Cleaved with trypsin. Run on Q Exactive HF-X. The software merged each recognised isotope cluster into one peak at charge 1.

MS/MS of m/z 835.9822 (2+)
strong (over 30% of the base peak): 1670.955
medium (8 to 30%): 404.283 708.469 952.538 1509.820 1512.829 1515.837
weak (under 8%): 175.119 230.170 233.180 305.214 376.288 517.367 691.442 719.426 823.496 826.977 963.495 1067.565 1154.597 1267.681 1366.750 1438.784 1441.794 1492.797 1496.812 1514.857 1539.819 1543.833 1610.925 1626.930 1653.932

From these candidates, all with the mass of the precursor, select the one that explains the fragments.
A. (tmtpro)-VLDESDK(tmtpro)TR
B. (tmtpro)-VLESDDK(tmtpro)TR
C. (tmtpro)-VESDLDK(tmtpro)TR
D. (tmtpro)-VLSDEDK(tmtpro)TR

(tmtpro)-VLSDEDK(tmtpro)TR, labeled D. Matched ions (b and y): 8 for A, 8 for B, 6 for C and 11 for D.

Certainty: near certain, 99%
What each peak is: y1 = 175.12, cleaved tag = 305.21, a1 = 376.29, b1 = 404.28, b2 = 517.37, y3-17 = 691.44, y3 = 708.47, b4 = 719.43, y4 = 823.50, prec-18^2 = 826.98, y5 = 952.54, b6 = 963.50, y6 = 1067.57, y7 = 1154.60, y8 = 1267.68, prec = 1670.96